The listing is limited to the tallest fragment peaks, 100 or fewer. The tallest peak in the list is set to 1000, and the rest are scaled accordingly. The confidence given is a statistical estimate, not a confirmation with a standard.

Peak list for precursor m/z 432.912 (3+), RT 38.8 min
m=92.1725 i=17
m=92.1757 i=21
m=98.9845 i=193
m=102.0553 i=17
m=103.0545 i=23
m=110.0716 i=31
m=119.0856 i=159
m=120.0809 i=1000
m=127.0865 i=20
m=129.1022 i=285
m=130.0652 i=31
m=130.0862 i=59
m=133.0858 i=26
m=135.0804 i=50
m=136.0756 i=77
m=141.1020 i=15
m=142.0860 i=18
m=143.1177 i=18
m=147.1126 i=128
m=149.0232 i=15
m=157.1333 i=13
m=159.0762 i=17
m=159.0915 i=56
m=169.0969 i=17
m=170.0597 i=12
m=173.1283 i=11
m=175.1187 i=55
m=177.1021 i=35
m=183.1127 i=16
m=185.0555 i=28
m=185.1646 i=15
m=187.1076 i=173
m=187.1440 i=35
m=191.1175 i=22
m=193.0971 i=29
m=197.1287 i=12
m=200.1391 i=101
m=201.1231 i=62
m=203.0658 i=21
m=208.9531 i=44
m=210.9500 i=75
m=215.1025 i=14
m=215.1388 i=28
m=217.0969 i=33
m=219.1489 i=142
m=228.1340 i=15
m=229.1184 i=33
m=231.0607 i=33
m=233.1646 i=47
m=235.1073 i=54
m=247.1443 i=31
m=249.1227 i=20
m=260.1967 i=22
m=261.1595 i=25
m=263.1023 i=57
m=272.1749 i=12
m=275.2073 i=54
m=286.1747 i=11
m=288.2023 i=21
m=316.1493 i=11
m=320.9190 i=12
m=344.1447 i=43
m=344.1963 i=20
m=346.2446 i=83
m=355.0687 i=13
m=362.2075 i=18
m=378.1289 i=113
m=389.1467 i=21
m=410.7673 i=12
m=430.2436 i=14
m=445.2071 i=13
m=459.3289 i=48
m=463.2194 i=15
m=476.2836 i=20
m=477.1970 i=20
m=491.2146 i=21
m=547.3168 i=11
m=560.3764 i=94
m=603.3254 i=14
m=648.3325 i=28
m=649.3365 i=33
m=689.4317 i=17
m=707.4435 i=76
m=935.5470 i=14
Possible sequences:
- VFDDLFTIAKK (0.99)
Chemical formula: C62H97N13O17; Monoisotopic mass: 1295.7125 Da; Protein's organism: Aliivibrio salmonicida; Stretches of unproven order: V1-F2
Annotated peaks: imm. F at 120.0809; y1-H2O at 129.1022; y1-NH3 at 130.0862; y1 at 147.1126; a2 at 219.1489; b2 at 247.1443; y5-NH3++ at 272.1749; y2 at 275.2073; TIA internal at 286.1747; DDL internal at 344.1447; LFT-H2O internal at 344.1963; y3 at 346.2446; LFT internal at 362.2075; FDD internal at 378.1289; y7++ at 410.7673; y4 at 459.3289; b4 at 477.1970; FDDL internal at 491.2146; y5 at 560.3764; y6-H2O at 689.4317; y6 at 707.4435; y8 at 935.5470

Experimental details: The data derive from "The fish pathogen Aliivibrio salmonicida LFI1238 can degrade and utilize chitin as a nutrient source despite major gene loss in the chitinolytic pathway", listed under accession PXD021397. Biological source: Aliivibrio salmonicida LFI1238. Sample conditions: strain: LFI1238; medium: minimal medium with 1% beta-chitin as sole carbon source; time: mid-exponential phase. Proteins were cut into peptides with trypsin. These are HCD spectra acquired on Q Exactive.